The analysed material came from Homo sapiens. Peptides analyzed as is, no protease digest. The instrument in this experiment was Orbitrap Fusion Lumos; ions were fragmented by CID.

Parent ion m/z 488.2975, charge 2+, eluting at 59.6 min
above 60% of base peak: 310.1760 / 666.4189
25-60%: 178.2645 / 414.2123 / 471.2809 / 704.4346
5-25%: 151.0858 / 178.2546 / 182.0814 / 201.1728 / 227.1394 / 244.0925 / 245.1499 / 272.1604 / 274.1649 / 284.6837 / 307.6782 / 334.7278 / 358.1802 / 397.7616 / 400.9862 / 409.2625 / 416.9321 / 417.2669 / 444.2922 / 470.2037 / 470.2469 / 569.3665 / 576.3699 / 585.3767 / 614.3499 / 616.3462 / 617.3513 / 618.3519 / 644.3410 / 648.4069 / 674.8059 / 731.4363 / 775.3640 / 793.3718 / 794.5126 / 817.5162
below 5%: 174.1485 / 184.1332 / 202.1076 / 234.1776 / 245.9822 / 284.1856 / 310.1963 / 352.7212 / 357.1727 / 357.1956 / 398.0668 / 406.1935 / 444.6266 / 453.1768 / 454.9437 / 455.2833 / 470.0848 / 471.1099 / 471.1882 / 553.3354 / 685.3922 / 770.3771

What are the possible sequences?
SALPLAIKY (confidence 0.98)

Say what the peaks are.
- 182.08: y(1)
- 272.16: b(3)
- 310.18: y(2)
- 352.72: y(6)^2
- 397.76: b(8)^2
- 409.26: y(7)^2
- 553.34: b(6)
- 648.41: b(7)-18
- 666.42: b(7)
- 704.43: y(6)
- 794.51: b(8)
- 817.52: y(7)

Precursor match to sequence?
From the calculated m/z, 488.2973, an error of +0.4 ppm follows.

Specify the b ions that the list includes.
b3, b6, b7 and b8.

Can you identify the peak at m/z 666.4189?
You are looking at b(7) at m/z 666.4189, which corresponds to the first 7 residues (SALPLAI), charge 1+.

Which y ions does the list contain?
y1, y2, y6 and y7.